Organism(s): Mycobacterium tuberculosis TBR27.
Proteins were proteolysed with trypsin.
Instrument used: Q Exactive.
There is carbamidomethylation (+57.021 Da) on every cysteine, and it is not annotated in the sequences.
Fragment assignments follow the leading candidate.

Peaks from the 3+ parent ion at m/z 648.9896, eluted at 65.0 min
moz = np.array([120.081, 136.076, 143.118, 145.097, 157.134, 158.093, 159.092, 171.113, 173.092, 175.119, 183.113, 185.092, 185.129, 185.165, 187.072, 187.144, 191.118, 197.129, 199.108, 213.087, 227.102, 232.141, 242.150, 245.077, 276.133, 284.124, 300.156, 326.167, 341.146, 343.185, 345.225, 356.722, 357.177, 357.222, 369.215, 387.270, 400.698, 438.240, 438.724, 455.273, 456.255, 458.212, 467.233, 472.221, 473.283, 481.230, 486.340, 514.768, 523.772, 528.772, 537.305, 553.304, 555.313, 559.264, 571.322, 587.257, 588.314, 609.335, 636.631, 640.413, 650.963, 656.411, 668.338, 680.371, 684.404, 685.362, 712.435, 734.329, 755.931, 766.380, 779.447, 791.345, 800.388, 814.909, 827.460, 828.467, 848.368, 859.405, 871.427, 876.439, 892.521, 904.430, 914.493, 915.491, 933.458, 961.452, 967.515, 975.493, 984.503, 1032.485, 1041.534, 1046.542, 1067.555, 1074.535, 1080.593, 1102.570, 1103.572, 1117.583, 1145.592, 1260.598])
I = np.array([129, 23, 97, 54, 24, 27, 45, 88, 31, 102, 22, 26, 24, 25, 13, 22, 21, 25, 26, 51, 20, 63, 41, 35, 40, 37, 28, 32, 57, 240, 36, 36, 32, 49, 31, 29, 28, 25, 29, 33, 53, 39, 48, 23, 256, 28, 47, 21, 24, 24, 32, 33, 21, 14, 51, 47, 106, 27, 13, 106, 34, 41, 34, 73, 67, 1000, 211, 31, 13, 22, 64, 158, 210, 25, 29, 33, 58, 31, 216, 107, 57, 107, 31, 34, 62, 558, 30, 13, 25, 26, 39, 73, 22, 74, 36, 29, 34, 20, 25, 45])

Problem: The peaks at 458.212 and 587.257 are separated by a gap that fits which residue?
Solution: Gap: 129.045 | Match: glutamate (E) | Residue mass: 129.043

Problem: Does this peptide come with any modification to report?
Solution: Nope.

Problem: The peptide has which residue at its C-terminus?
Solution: Residue: arginine (R).

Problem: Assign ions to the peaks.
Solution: 120.081 immonium F; 143.118 int. GL-28; 157.134 int. LA-28; 158.093 y1-17; 159.092 immonium W; 171.113 int. GL; 175.119 y1; 185.092 int. DP-28; 185.129 int. LA; 187.072 int. AD; 213.087 int. DP; 232.141 y2; 242.150 int. QL; 245.077 int. DE; 284.124 int. ADP; 300.156 int. LAD; 341.146 int. PDQ; 343.185 b2; 345.225 y3; 357.177 int. DQL; 400.698 y7^2+; 455.273 y4-18; 456.255 y4-17; 458.212 b3; 472.221 b8-18^2+; 473.283 y4; 481.230 b8^2+; 528.772 b9-18^2+; 559.264 a4; 587.257 b4; 588.314 y5; 668.338 y6-17; 685.362 y6; 734.329 b5; 791.345 b6; 800.388 y7; 871.427 y8; 876.439 a7; 904.430 b7; 933.458 a8; 961.452 b8; 984.503 y9; 1041.534 y10; 1046.542 a9; 1074.535 b9; 1260.598 b11

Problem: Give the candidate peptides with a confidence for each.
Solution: WRDEFGLGLADPDQLGR
Conf.: 99%

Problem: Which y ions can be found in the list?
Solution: y1, y2, y3, y4, y5, y6, y7, y8, y9 and y10.

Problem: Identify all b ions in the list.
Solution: b2, b3, b4, b5, b6, b7, b8, b9 and b11.